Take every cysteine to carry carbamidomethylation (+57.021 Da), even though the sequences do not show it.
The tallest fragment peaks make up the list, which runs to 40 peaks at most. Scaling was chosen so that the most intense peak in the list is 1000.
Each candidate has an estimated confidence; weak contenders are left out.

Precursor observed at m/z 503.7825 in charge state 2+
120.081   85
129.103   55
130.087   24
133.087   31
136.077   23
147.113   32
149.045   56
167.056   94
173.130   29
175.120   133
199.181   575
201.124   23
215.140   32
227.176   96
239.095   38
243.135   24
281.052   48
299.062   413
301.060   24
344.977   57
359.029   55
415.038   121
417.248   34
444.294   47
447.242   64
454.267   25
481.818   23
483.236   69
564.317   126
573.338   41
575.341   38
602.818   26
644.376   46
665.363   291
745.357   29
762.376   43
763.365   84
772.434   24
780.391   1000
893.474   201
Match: LLN[+0.9840]TFLER - very strong
Mods: deamidation on N3 | Molecular formula: C46H75N11O14 | Error: +0.9 ppm | Share of listed intensity explained: 65% | From protein: Cytoplasmic dynein 1 heavy chain 1 (DYNC1H1, Q14204) | Location: 4264-4271 | Observed mass: 1005.550 Da | Order taken from the database: L6-E7
Annotation: 175.120 y1 +R; 417.248 y3 +LE; 564.317 y4 +F; 665.363 y5 +T; 780.391 y6 +N[+0.9840]; 893.474 y7 +L; 447.242 y7^2+; 227.176 b2 +LL; 762.376 y6-18; 763.365 y6-17; 199.181 a2; 215.140 internal LE-28; 243.135 internal LE; 120.081 immonium F

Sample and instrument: The sample derives from Homo sapiens. The proteins underwent trypsin digestion. The fragments were produced by HCD.